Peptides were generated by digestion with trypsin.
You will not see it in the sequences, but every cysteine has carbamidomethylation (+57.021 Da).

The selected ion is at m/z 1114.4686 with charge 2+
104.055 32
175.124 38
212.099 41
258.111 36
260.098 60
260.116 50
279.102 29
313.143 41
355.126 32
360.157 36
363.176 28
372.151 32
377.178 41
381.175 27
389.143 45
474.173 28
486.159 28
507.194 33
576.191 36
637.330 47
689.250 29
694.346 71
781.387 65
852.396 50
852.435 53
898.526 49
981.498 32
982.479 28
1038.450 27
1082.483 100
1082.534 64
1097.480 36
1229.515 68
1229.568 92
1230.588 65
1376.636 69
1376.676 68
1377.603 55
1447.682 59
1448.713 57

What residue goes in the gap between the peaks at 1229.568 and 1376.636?
Gap: 147.068 | Match: phenylalanine (F) | Residue mass: 147.068

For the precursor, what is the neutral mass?
2226.923 Da, from (m/z − 1.00728) × 2.

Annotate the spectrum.
imm M: 104.06
y3-NH3: 360.16
QEN internal: 372.15
y3: 377.18
b3: 389.14
b4-NH3: 486.16
y5: 637.33
y6: 694.35
y7: 781.39
y8: 852.44
b10-H2O: 1229.52
y11: 1229.57
y12: 1376.64
y13: 1447.68

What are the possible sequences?
MQENYDAFFTEASGFLSDR
Posterior probability: 0.99

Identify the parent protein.
D-lactate dehydrogenase (cytochrome) (HG562_05985, A0AAE7P8G0, Helicobacter pylori), residues 1 to 19.

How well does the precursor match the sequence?
The error is -13.5 ppm, given a calculated m/z of 1114.4837.

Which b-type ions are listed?
b3.

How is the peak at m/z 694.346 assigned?
The identity of the m/z 694.346 peak is y6: the last 6 residues (GFLSDR), charge 1+.